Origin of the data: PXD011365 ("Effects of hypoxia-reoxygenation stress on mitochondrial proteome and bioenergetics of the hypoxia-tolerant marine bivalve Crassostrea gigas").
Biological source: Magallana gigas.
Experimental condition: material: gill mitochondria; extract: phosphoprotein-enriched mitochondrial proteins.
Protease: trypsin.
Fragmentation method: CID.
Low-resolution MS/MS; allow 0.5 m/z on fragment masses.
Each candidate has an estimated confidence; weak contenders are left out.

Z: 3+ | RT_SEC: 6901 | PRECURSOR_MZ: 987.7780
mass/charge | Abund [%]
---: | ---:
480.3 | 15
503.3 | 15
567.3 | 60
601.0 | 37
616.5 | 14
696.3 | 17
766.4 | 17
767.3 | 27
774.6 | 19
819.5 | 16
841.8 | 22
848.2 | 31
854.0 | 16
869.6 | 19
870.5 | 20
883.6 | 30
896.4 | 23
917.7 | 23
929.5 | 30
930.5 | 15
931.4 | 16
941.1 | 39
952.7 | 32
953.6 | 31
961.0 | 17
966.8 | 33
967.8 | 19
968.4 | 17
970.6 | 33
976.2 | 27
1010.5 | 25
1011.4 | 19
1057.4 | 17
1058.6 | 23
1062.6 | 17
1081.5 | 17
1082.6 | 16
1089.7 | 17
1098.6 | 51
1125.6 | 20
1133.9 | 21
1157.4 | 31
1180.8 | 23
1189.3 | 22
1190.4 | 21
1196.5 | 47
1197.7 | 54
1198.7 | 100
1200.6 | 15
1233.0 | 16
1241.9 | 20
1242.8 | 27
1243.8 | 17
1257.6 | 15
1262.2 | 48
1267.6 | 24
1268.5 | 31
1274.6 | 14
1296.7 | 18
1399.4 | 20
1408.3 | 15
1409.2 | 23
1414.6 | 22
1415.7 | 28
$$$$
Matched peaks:
ion	m/z
y3	480.3
y4	567.3
y5	696.3
y6	767.3
y7	896.4
y8	1010.5
y9	1081.5
y10	1196.5
y11	1267.6
y12	1414.6
y15^2+	917.7
y16^2+	952.7
b8	929.5
b9	1057.4
b13^2+	774.6
b14^2+	848.2
b15^2+	883.6
b16^2+	941.1
b22^2+	1241.9
b24^2+ or y24-H2O^2+	1408.3
b8 iso1	930.5
y8 iso1	1011.4
Interpretation: KQDLEDSLQAQQYFADANEAESWM[+15.9949]K
Certainty: 99%
Runners-up: none
Intensity explained: 35%
Bonds covered: 13 of 24
Species: Magallana gigas
Measured neutral mass: 2960.312 Da
Stretches of unproven order: K1-L8, Q11-Y13, W23-K25